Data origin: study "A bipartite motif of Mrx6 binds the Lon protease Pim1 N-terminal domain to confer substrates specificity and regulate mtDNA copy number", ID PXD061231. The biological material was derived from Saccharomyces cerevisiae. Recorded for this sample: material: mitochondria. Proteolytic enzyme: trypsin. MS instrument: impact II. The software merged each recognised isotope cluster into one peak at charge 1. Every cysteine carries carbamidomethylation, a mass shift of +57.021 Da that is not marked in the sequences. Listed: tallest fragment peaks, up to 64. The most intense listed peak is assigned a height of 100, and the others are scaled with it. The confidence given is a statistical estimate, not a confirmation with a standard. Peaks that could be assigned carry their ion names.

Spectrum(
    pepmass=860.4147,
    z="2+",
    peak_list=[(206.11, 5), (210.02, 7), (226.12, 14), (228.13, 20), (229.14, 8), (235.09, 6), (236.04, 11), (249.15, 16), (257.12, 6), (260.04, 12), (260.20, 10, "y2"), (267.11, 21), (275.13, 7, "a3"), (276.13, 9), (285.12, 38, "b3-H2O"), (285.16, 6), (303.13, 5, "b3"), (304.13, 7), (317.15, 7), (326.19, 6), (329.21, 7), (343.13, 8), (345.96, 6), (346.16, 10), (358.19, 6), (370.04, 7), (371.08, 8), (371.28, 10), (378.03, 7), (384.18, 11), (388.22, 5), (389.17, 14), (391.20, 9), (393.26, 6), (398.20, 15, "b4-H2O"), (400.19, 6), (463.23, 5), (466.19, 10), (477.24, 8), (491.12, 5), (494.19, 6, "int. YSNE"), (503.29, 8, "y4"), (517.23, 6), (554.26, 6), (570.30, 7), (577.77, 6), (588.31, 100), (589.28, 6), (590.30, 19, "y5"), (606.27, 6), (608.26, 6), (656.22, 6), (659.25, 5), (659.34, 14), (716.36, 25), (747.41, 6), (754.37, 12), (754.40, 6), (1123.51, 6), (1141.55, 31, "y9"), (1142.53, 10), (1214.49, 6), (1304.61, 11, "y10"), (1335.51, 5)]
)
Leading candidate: NSTIYPQYYSNELK
Match confidence: high
Formula: C78H114N18O26; Precursor mass error: -0.2 ppm; Intensity explained: 22%; Bond coverage: 6 of 13; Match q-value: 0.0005; Taxon: Saccharomyces cerevisiae; Observed mass: 1718.815 Da; Order not shown by the fragments: N1-T3, P6-Y9, N11-E12, L13-K14